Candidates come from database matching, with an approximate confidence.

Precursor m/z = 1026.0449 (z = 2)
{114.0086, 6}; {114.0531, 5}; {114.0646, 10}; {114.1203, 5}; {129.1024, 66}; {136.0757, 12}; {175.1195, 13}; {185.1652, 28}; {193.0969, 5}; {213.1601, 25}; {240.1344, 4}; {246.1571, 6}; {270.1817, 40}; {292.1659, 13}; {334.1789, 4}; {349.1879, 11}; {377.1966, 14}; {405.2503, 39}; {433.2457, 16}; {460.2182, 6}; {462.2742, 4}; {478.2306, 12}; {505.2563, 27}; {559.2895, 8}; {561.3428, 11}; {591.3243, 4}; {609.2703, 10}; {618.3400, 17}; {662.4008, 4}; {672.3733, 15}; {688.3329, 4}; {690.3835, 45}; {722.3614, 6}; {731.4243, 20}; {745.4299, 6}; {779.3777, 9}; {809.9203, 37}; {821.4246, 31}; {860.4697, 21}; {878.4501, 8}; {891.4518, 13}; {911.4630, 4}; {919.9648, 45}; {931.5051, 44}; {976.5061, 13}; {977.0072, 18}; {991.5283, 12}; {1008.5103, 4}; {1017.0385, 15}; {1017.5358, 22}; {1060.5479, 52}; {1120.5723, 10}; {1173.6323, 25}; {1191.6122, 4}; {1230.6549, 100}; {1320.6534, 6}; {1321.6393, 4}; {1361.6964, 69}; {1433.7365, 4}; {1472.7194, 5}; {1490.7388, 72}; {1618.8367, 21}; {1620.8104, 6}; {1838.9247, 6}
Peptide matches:
- VIGYKEMGLEAELIQMAR: confident
Modified residues: none
Elemental formula: C90H151N23O27S2
Theoretical neutral mass: 2050.0591 Da
Error: +7.9 ppm
Explained intensity: 85%
Protein: Pyridoxal 5'-phosphate synthase subunit PdxS (pdxS, Q6M115)
Location: 174-191
Organism: Methanococcus maripaludis
Neutral mass: 2050.075 Da
Residues whose order the peaks leave open: none
Fragment matches: y11 = 1230.6549; y13 = 1490.7388; y12 = 1361.6964; y9 = 1060.5479; y16(2+) = 919.9648; b6 = 690.3835; y8 = 931.5051; b3 = 270.1817; a4 = 405.2503; y14(2+) = 809.9203; b7 = 821.4246; a2 = 185.1652; y4 = 505.2563; b2 = 213.1601; y10 = 1173.6323; prec-H2O(2+) iso1 = 1017.5358; y14 = 1618.8367; y7 = 860.4697; y6 = 731.4243; y17(2+) iso1 = 977.0072; y5 = 618.3400; b4 = 433.2457; prec-H2O(2+) = 1017.0385; b6-H2O = 672.3733; y3 = 377.1966; internal YK = 292.1659; y1 = 175.1195; y17(2+) = 976.5061; y15(2+) = 891.4518; b9 = 991.5283; internal GYKE = 478.2306; imm Y = 136.0757; internal GYK = 349.1879; b5 = 561.3428; b10 = 1120.5723; b8 = 878.4501; y16 = 1838.9247; y2 = 246.1571; b12 = 1320.6534; y13-H2O = 1472.7194; b11 = 1191.6122; internal IGYK = 462.2742; b13 = 1433.7365; internal IGY = 334.1789

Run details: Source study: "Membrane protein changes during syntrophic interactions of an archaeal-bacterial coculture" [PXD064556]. The study covers Nitratidesulfovibrio vulgaris str. Hildenborough and Methanococcus maripaludis S2. Sample details: treatment: monoculture; material: whole cells; medium: CCMA medium, anaerobic, 37 °C; time: stationary phase. The peptides result from digestion with trypsin. Acquired on Orbitrap Exploris 480 with HCD.